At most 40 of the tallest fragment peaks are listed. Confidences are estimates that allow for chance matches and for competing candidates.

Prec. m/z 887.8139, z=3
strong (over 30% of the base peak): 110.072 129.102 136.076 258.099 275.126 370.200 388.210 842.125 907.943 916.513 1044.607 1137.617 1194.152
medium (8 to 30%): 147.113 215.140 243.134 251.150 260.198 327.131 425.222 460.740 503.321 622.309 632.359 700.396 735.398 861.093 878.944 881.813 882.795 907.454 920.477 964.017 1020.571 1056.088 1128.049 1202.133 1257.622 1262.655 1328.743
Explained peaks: {"y1+": 147.113, "y2+": 260.198, "y5+": 503.321, "y6+": 632.359, "y9+": 916.513, "y10+": 1044.607, "y13+": 1328.743, "y14++": 700.396, "y19++": 964.017, "y20++": 1020.571, "y21++": 1056.088, "y22++": 1137.617, "y23++": 1194.152, "y24+++": 842.125, "b2+": 275.126, "b3+": 388.210, "b5+": 622.309, "b6+": 735.398, "b7++": 425.222, "b8+": 920.477, "b8++": 460.740, "y1-H2O+": 129.102, "b3-H2O+": 370.200, "precursor-H2O+++": 881.813, "internal-HI": 251.150, "imm(H)": 110.072, "imm(Y)": 136.076}
Candidate peptides:
1. HHIYAINAINDAGNIKNAVESGVLK [99%]
Modified residues: none
Calculated monoisotopic mass: 2660.4034 Da
Intensity explained: 75%
Bond coverage: 16 of 24
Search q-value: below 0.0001
Observed mass: 2660.420 Da
Order not shown by the fragments: I9-D11, G13-I15, N17-V19, S21-V23

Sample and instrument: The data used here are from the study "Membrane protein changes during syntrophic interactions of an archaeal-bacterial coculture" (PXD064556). Species listed for the study: Nitratidesulfovibrio vulgaris str. Hildenborough and Methanococcus maripaludis S2. Sample details: treatment: monoculture; material: whole cells; medium: CCMA medium, anaerobic, 37 °C; time: stationary phase. Proteins were proteolysed with trypsin. Instrument = Orbitrap Exploris 480; fragmentation = HCD.